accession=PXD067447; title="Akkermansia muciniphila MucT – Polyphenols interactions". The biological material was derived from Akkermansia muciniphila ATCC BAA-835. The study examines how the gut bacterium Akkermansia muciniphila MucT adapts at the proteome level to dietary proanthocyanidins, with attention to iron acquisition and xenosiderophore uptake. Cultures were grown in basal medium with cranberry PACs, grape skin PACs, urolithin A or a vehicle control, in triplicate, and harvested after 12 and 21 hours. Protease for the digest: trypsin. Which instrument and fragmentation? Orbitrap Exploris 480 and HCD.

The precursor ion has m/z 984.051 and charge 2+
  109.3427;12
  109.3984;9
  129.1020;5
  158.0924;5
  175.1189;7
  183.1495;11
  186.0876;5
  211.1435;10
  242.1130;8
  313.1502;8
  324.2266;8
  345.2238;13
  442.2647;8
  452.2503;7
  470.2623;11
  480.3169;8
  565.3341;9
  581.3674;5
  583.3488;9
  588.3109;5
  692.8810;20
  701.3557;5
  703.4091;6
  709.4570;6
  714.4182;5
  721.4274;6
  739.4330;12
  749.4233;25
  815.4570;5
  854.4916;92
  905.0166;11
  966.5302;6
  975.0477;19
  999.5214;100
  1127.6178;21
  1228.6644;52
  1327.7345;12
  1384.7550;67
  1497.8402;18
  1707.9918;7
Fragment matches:
- y1 +R, 175.1189
- y3 +AV, 345.2238
- y5 +QD, 588.3109
- y9, 999.5214
- y10 +K, 1127.6178
- y11 +T, 1228.6644
- y12 +V, 1327.7345
- y13 +G, 1384.7550
- y13^2, 692.8810
- y14 +I, 1497.8402
- y14^2, 749.4233
- y16^2 +PI, 854.4916
- y17^2 +T, 905.0166
- b5, 470.2623
- b6 +I, 583.3488
- b8 +GV, 739.4330
- y1-NH3, 158.0924
- b3-H2O, 242.1130
- b5-H2O, 452.2503
- b6-H2O, 565.3341
- b8-H2O, 721.4274
- a5, 442.2647
- prec-H2O^2, 975.0477
- internal-PI-CO, 183.1495
- internal-PI, 211.1435
- internal-PSQ, 313.1502
- internal-PII, 324.2266
- internal-PIIGV, 480.3169
- internal-PIIGVT, 581.3674
Leading candidate: GTTPIIGVTKPSQVQDAVR (prob. 99%)
Molecular formula: C85H147N25O28 | Calculated mass: 1966.0847 Da | Share of listed intensity explained: 89% | Bonds covered: 11 of 18 | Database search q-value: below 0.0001 | Protein match: Aldo/keto reductase (Amuc_1807, B2UN14) | Observed mass: 1966.087 Da | Stretches of unproven order: G1-T2, P4-I5, P11-V14, Q15-D16, A17-V18